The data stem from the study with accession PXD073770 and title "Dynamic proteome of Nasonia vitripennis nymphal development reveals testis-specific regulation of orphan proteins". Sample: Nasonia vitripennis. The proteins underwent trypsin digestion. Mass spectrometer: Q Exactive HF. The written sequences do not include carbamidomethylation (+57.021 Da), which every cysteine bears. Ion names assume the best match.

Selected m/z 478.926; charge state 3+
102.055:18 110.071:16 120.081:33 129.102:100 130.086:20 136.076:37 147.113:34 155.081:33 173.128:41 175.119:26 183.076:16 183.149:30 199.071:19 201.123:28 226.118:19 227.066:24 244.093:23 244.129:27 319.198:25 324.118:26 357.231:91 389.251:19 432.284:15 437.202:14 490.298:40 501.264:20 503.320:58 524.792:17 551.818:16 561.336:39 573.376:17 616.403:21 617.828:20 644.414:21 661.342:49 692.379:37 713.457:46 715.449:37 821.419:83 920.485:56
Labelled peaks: 175.119 -> y1; 389.251 -> y3; 490.298 -> y4; 561.336 -> y5; 692.379 -> y6; 821.419 -> y7; 920.485 -> y8; 524.792 -> y9(2+); 617.828 -> y11(2+); 661.342 -> y12(2+); 201.123 -> b2; 173.128 -> a2; 102.055 -> Imm-E
What it could be:
#1 LSADKVEMATLTR | 0.99
Molecular formula: C60H107N17O21S; Monoisotopic mass: 1433.7548 Da; Intensity explained: 36%; Backbone bonds with an ion: 10 of 12; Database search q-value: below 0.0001; Protein's organism: Nasonia vitripennis; Observed mass: 1433.756 Da